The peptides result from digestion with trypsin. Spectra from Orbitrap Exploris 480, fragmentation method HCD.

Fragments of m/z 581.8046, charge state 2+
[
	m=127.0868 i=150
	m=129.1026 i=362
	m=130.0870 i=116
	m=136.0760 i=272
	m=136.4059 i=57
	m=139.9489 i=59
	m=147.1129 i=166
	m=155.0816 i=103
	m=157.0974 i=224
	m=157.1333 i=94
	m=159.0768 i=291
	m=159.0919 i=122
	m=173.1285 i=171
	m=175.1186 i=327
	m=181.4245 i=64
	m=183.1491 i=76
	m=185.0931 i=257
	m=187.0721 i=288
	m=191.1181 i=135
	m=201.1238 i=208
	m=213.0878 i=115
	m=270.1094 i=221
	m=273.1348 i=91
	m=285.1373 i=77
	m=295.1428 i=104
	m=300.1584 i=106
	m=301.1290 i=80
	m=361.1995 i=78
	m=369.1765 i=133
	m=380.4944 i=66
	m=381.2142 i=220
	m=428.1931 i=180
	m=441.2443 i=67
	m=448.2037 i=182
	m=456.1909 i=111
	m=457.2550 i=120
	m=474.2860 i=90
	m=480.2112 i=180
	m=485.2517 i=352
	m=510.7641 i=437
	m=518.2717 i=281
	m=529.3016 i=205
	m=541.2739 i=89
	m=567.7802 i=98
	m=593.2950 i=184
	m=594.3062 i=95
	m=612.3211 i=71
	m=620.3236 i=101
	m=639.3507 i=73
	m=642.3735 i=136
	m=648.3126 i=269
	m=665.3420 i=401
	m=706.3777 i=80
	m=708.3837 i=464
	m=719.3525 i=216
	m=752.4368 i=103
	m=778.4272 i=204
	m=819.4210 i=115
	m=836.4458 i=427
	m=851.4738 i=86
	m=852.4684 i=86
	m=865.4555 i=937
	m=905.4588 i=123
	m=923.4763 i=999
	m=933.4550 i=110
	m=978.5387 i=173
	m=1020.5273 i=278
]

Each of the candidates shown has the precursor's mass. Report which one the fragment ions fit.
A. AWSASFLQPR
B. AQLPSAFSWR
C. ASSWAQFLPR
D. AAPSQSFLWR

D, peptide AAPSQSFLWR. A count of matched b and y ions gives 1 for A, 2 for B, 2 for C and 8 for D.

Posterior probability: 0.99
Annotation:
175.12: y1
361.20: y2
474.29: y3
708.38: y5
836.45: y6
923.48: y7
1020.53: y8
510.76: y8^2+
457.26: y3-17
819.42: y6-17
905.46: y7-18
159.09: W immonium
Further peaks fit a co-eluting peptide: GPDWILGEM(ox)K (2+), giving y1 147.11, b2 155.08, b3 270.11, b4 456.19, y4 480.21, y5 593.30, y6 706.38